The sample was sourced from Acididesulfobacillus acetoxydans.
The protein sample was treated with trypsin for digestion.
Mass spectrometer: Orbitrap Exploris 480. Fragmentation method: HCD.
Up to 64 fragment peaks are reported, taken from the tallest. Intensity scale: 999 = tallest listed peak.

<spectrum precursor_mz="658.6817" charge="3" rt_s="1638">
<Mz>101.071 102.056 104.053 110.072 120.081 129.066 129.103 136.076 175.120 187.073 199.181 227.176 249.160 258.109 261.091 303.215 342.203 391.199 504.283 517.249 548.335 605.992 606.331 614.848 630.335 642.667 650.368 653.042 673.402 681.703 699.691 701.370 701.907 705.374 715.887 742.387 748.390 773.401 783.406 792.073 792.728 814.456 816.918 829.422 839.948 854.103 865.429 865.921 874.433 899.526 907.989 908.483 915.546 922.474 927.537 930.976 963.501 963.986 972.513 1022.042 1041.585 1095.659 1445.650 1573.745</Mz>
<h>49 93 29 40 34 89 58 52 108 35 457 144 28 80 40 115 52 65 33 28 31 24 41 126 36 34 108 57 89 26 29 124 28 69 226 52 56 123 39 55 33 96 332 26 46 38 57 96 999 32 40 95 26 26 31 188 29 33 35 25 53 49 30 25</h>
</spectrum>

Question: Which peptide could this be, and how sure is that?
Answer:
1. LLDSDMAPLVAREMEKR (0.99)

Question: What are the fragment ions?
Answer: 175.120: y1, 303.215: y2, 614.848: y10²⁺, 650.368: y11²⁺, 715.887: y12²⁺, 773.401: y13²⁺, 816.918: y14²⁺, 874.433: y15²⁺, 930.976: y16²⁺, 227.176: b2, 342.203: b3, 606.331: y10-NH3²⁺, 865.429: y15-H2O²⁺, 865.921: y15-NH3²⁺, 199.181: a2, 261.091: internal-EM, 102.056: imm E, 104.053: imm M
Probable co-eluting peptide: IYNLIALNGGNR, charge 2, m/z 659.37; its peaks: 391.199: b3, 504.283: b4, 517.249: y5, 630.335: y6, 701.370: y7, 814.456: y8, 927.537: y9, 1041.585: y10